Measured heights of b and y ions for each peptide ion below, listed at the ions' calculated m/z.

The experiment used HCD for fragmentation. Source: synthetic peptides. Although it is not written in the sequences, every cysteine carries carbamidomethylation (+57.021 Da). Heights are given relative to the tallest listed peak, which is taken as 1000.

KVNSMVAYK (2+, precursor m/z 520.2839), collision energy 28
> 147.113 | 473 = y1
> 228.171 | 100 = b2
> 310.176 | 307 = y2
> 381.213 | 217 = y3
> 480.282 | 65 = y4
> 560.286 | 70 = b5
> 611.322 | 50 = y5
> 659.354 | 138 = b6
> 698.354 | 129 = y6
> 730.392 | 303 = b7
> 812.397 | 1000 = y7
> 893.455 | 252 = b8
> 911.466 | 739 = y8

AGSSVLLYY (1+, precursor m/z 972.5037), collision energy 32
> 129.066 | 128 = b2
> 182.081 | 105 = y1
> 216.098 | 314 = b3
> 303.130 | 241 = b4
> 345.145 | 987 = y2
> 402.198 | 993 = b5
> 458.229 | 35 = y3
> 515.282 | 1000 = b6
> 628.366 | 253 = b7
> 791.430 | 46 = b8

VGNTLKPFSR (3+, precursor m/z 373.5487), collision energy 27
> 157.097 | 89 = b2
> 175.119 | 49 = y1
> 253.640 | 89 = y4²⁺
> 262.151 | 31 = y2
> 271.140 | 15 = b3
> 317.687 | 68 = y5²⁺
> 372.188 | 15 = b4
> 409.219 | 58 = y3
> 424.753 | 113 = y7²⁺
> 472.764 | 37 = b9²⁺
> 481.775 | 135 = y8²⁺
> 485.272 | 3 = b5
> 506.272 | 1000 = y4
> 510.285 | 927 = y9²⁺
> 634.367 | 231 = y5
> 747.451 | 93 = y6
> 848.499 | 31 = y7

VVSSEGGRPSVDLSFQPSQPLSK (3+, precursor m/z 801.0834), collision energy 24
> 147.113 | 18 = y1
> 199.144 | 275 = b2
> 234.145 | 45 = y2
> 286.176 | 55 = b3
> 347.229 | 7 = y3
> 373.208 | 10 = b4
> 378.716 | 128 = y7²⁺
> 442.745 | 26 = y8²⁺
> 444.282 | 211 = y4
> 502.251 | 25 = b5
> 516.280 | 24 = y9²⁺
> 528.278 | 5 = b11²⁺
> 559.796 | 16 = y10²⁺
> 572.340 | 15 = y5
> 585.791 | 60 = b12²⁺
> 616.338 | 7 = y11²⁺
> 642.333 | 63 = b13²⁺
> 659.372 | 37 = y6
> 685.849 | 88 = b14²⁺
> 756.425 | 1000 = y7
> 759.383 | 45 = b15²⁺
> 772.395 | 71 = b8
> 815.428 | 30 = y15²⁺
> 823.413 | 137 = b16²⁺
> 869.448 | 17 = b9
> 871.939 | 6 = b17²⁺
> 884.484 | 114 = y8
> 915.455 | 7 = b18²⁺
> 921.989 | 21 = y17²⁺
> 950.500 | 170 = y18²⁺
> 956.480 | 15 = b10
> 979.484 | 18 = b19²⁺
> 1015.021 | 52 = y19²⁺
> 1031.552 | 102 = y9
> 1055.548 | 34 = b11
> 1058.537 | 91 = y20²⁺
> 1084.553 | 22 = b21²⁺
> 1102.053 | 735 = y21²⁺
> 1118.584 | 77 = y10
> 1128.069 | 8 = b22²⁺
> 1151.587 | 37 = y22²⁺
> 1170.575 | 59 = b12
> 1231.668 | 21 = y11
> 1283.659 | 75 = b13
> 1346.695 | 10 = y12
> 1370.691 | 80 = b14
> 1517.759 | 57 = b15
> 1629.848 | 6 = y15
> 1645.818 | 43 = b16

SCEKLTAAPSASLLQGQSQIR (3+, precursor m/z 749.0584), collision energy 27
> 175.119 | 119 = y1
> 288.203 | 80 = y2
> 377.113 | 6 = b3
> 408.720 | 68 = y7²⁺
> 416.262 | 68 = y3
> 465.262 | 85 = y8²⁺
> 479.737 | 34 = b9²⁺
> 503.294 | 217 = y4
> 521.804 | 20 = y9²⁺
> 523.253 | 47 = b10²⁺
> 558.771 | 86 = b11²⁺
> 602.287 | 247 = b12²⁺
> 618.292 | 8 = b5
> 631.352 | 149 = y5
> 658.829 | 51 = b13²⁺
> 688.374 | 1000 = y6
> 692.881 | 97 = y13²⁺
> 715.371 | 48 = b14²⁺
> 719.339 | 55 = b6
> 728.399 | 18 = y14²⁺
> 779.401 | 17 = b15²⁺
> 790.376 | 156 = b7
> 807.911 | 20 = b16²⁺
> 816.432 | 849 = y7
> 861.413 | 391 = b8
> 929.516 | 476 = y8
> 958.466 | 15 = b9
> 1042.600 | 72 = y9
> 1045.498 | 27 = b10
> 1116.535 | 42 = b11
> 1129.632 | 68 = y10
> 1200.670 | 12 = y11
> 1203.567 | 85 = b12
> 1287.702 | 15 = y12
> 1316.651 | 74 = b13
> 1429.736 | 34 = b14

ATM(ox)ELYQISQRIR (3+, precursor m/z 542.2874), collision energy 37
> 173.092 | 92 = b2
> 175.119 | 147 = y1
> 288.203 | 29 = y2
> 320.127 | 15 = b3
> 330.201 | 43 = y5²⁺
> 386.743 | 55 = y6²⁺
> 449.170 | 14 = b4
> 450.772 | 157 = y7²⁺
> 532.304 | 640 = y8²⁺
> 588.846 | 516 = y9²⁺
> 653.367 | 1000 = y10²⁺
> 659.395 | 74 = y5
> 726.885 | 203 = y11²⁺
> 772.479 | 25 = y6
> 900.537 | 12 = y7
> 1063.601 | 12 = y8

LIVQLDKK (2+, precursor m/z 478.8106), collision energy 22
> 147.113 | 99 = y1
> 227.175 | 755 = b2
> 275.208 | 530 = y2
> 316.192 | 4 = y5²⁺
> 326.244 | 95 = b3
> 365.727 | 470 = y6²⁺
> 390.235 | 50 = y3
> 422.269 | 203 = y7²⁺
> 454.302 | 67 = b4
> 503.319 | 107 = y4
> 567.386 | 43 = b5
> 631.377 | 221 = y5
> 682.413 | 235 = b6
> 730.446 | 1000 = y6
> 810.508 | 26 = b7
> 843.530 | 63 = y7

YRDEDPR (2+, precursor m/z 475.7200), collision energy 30
> 175.119 | 88 = y1
> 272.172 | 1000 = y2
> 320.172 | 15 = b2
> 435.199 | 12 = b3
> 564.241 | 26 = b4
> 631.268 | 5 = y5
> 679.268 | 818 = b5

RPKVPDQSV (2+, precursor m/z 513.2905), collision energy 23
> 118.086 | 44 = y1
> 205.118 | 278 = y2
> 254.161 | 165 = b2
> 333.177 | 239 = y3
> 347.206 | 68 = b6²⁺
> 382.256 | 55 = b3
> 411.235 | 612 = b7²⁺
> 454.751 | 1000 = b8²⁺
> 481.325 | 696 = b4
> 545.257 | 737 = y5
> 644.325 | 48 = y6
> 693.404 | 455 = b6
> 772.420 | 132 = y7
> 821.463 | 271 = b7
> 869.473 | 55 = y8

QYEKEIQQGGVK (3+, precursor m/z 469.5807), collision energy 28
> 147.113 | 470 = y1
> 244.645 | 48 = y5²⁺
> 246.181 | 87 = y2
> 275.137 | 9 = b4²⁺
> 292.129 | 46 = b2
> 303.203 | 115 = y3
> 308.674 | 96 = y6²⁺
> 360.224 | 905 = y4
> 365.216 | 64 = y7²⁺
> 396.200 | 26 = b6²⁺
> 421.172 | 25 = b3
> 460.230 | 49 = b7²⁺
> 488.283 | 1000 = y5
> 493.785 | 468 = y9²⁺
> 558.306 | 498 = y10²⁺
> 616.341 | 689 = y6
> 630.815 | 70 = b11²⁺
> 639.838 | 360 = y11²⁺
> 678.309 | 49 = b5
> 729.425 | 206 = y7
> 791.393 | 160 = b6
> 858.468 | 200 = y8
> 919.452 | 11 = b7
> 986.563 | 30 = y9